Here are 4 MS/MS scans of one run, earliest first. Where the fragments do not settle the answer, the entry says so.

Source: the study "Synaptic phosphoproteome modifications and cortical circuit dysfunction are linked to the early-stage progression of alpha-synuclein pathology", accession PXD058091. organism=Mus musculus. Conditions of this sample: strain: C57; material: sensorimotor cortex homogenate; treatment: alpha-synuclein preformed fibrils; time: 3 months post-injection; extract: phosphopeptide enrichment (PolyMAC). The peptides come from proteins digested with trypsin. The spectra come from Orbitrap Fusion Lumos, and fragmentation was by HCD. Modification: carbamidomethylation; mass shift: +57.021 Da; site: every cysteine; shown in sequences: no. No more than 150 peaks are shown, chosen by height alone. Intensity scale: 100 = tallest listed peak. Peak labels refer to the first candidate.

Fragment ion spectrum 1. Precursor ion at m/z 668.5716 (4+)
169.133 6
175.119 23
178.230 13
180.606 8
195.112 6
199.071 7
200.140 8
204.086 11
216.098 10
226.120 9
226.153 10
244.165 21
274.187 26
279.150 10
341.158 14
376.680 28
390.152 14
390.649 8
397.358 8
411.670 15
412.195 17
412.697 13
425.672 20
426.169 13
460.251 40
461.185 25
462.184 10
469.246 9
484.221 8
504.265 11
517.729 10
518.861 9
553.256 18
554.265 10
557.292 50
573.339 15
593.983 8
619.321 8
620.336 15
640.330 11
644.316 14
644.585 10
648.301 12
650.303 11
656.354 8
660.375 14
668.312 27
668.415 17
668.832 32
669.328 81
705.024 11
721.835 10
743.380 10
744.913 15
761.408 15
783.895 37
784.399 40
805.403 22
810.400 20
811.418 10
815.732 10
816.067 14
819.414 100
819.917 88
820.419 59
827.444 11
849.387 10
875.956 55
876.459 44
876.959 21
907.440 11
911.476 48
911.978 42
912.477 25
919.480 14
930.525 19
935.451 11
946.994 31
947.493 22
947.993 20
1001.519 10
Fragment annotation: y1 at 175.119; int. SQ at 216.098; y2 at 274.187; b6-H3PO4(2+) at 341.158; b7-H3PO4(2+) at 376.680; b6(2+) at 390.152; b8-H3PO4(2+) at 412.195; b8-H3PO4(2+) iso1 at 412.697; b7(2+) at 425.672; y4 at 460.251; b8(2+) at 461.185; b9(2+) at 517.729; y5 at 573.339; y7 at 761.408; y14(2+) at 783.895; y14(2+) iso1 at 784.399; y15(2+) at 819.414; y15(2+) iso1 at 819.917; y15(2+) iso2 at 820.419; y16(2+) at 875.956; y16(2+) iso1 at 876.459; y16(2+) iso2 at 876.959; y17(2+) at 911.476; y17(2+) iso1 at 911.978; y17(2+) iso2 at 912.477; y9 at 919.480; y18(2+) at 946.994; y18(2+) iso1 at 947.493; y18(2+) iso2 at 947.993
Candidate peptides:
1. KS(+79.97)MSHQAAIASQRFEGTTSLGEVR (0.50)
2. KSMS(+79.97)HQAAIASQRFEGTTSLGEVR (0.45)
Organism: Mus musculus

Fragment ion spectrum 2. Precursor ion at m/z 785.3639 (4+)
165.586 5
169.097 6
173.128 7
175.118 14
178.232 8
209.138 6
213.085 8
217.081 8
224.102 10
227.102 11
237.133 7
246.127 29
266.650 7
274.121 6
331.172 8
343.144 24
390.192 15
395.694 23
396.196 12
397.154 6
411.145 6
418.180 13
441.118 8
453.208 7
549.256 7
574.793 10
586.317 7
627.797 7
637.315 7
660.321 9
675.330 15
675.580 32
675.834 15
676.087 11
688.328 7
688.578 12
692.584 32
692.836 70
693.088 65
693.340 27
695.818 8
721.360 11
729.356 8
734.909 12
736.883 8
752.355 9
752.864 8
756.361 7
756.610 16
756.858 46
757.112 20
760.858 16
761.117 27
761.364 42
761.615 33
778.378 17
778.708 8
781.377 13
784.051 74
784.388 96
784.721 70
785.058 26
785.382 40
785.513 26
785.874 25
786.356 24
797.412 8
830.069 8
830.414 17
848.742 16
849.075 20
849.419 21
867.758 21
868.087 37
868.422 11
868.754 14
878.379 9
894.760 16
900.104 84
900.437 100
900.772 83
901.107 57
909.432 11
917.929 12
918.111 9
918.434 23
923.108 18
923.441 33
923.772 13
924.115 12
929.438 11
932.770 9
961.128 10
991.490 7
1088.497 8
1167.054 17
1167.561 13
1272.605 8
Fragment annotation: y1 at 175.118; a2 at 246.127; y4(2+) at 266.650; b2 at 274.121; y5(2+) at 331.172; b3-H3PO4 at 343.144; y6(2+) at 395.694; y6(2+) iso1 at 396.196; b3 at 441.118; y7(2+) at 453.208; y23(4+) at 675.330; y23(4+) iso1 at 675.580; y23(4+) iso2 at 675.834; y23(4+) iso3 at 676.087; y11(2+) at 695.818; y12(2+) at 752.355; prec-H3PO4(4+) at 760.858; y21(3+) at 848.742; y21(3+) iso1 at 849.075; y22(3+) at 867.758; y22(3+) iso1 at 868.087; y22(3+) iso2 at 868.422; y22(3+) iso3 at 868.754; y23(3+) at 900.104; y23(3+) iso1 at 900.437; y23(3+) iso2 at 900.772; y23(3+) iso3 at 901.107; y15-NH3(2+) at 909.432; y15(2+) at 917.929; y15(2+) iso1 at 918.434; y19-NH3(2+) at 1167.054; y19-NH3(2+) iso1 at 1167.561; y21(2+) at 1272.605
Candidate peptides:
1. CLS(+79.97)PGGHPVYRPAYLLENEDEERNSR (0.90)
Calculated monoisotopic mass: 3137.4026 Da
Mass error: +7.6 ppm
Share of listed intensity explained: 38%
Organism: Mus musculus

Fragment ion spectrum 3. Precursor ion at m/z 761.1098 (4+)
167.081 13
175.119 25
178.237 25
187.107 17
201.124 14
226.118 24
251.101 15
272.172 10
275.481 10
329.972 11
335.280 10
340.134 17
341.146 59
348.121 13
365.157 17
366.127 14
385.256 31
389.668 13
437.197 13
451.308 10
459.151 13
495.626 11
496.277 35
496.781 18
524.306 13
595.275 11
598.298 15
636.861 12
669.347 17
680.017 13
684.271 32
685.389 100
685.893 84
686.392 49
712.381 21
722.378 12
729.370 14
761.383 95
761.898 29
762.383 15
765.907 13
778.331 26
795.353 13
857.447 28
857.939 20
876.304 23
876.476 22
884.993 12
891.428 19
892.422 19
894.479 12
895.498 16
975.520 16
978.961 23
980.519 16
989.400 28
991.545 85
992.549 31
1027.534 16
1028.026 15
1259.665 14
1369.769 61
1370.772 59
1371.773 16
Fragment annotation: y1 at 175.119; int. PQ at 226.118; y2 at 272.172; b7-H3PO4(2+) at 340.134; int. PQD at 341.146; b4-H3PO4 at 365.157; b8-H3PO4(2+) at 389.668; int. DPMD at 459.151; y8(2+) at 496.277; y8(2+) iso1 at 496.781; y11(2+) at 636.861; y5 at 669.347; y12(2+) at 685.389; y12(2+) iso1 at 685.893; y12(2+) iso2 at 686.392; b8-H3PO4 at 778.331; b8 at 876.304; b9 at 989.400; y8 at 991.545; y8 iso1 at 992.549; y12 at 1369.769; y12 iso1 at 1370.772; y12 iso2 at 1371.773
Candidate peptides:
1. S(+79.97)HSAPGCVLPQDPMDPPALPPKPYHPR (0.75)
2. SHS(+79.97)APGCVLPQDPMDPPALPPKPYHPR (0.15)
Organism: Mus musculus

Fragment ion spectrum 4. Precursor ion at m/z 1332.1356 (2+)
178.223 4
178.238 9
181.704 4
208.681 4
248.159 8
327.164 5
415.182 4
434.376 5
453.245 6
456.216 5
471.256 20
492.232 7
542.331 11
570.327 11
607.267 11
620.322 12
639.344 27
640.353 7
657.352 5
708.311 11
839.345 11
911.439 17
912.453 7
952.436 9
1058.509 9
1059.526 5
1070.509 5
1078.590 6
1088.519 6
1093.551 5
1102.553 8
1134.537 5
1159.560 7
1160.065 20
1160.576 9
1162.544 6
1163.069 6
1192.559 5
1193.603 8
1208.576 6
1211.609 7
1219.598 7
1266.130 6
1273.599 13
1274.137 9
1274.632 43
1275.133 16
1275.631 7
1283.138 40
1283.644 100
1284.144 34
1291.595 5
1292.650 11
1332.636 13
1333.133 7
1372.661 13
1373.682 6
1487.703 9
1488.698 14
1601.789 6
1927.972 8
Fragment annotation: y2 at 248.159; b5-H2O at 453.245; b5 at 471.256; y4 at 492.232; a6 at 542.331; b6 at 570.327; y5 at 620.322; b7-H2O at 639.344; b7-H2O iso1 at 640.353; b7 at 657.352; y8 at 911.439; y9 at 1058.509; b11-H3PO4 at 1078.590; b11-NH3 at 1159.560; y22-H3PO4(2+) at 1162.544; b12-H3PO4 at 1193.603; b22(2+) at 1208.576; y11 at 1273.599; prec-H3PO4(2+) at 1283.138; prec-H3PO4(2+) iso1 at 1283.644; prec-H3PO4(2+) iso2 at 1284.144; b12 at 1291.595; y12 at 1372.661; y13 at 1487.703; y13 iso1 at 1488.698
Candidate peptides:
1. KLGGDVSPT(+79.97)QIDVSQFGSFKEDTK (0.65)
2. KLGGDVS(+79.97)PTQIDVSQFGSFKEDTK (0.35)
Organism: Mus musculus